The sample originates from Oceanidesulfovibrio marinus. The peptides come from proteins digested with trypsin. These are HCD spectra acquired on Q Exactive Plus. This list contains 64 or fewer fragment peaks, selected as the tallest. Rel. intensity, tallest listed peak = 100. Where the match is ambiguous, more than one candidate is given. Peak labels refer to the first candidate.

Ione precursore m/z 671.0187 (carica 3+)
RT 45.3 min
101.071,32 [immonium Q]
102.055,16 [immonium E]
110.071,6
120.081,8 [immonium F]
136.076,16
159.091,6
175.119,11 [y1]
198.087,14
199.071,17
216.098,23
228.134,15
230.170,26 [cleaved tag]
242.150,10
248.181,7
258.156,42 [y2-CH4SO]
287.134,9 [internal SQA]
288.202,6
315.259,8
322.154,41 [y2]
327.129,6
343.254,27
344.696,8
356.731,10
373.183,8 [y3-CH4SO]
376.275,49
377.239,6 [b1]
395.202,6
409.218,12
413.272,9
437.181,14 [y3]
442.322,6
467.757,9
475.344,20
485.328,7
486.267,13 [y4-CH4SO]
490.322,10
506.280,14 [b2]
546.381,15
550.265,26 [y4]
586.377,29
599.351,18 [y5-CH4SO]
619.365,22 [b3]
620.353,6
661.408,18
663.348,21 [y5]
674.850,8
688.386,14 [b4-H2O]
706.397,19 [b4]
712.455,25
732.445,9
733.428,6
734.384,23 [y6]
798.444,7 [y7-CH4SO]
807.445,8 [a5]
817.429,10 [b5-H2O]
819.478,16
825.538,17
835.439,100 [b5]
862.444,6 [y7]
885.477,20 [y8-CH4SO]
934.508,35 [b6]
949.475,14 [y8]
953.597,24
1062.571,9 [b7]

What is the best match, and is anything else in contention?
* [TMT6plex]-FELSEVQSQAILDM[Oxidation]R	99%
Apparently also in the isolation window: [TMT6plex]-IVVNGLQIQSADAVK[TMT6plex] (3+, m/z 671.74): y1 376.275, b2 442.322, y2 475.344, y3 546.381, y4 661.408, b5 712.455, y5 732.445, y6 819.478, b6 825.538, b7 953.597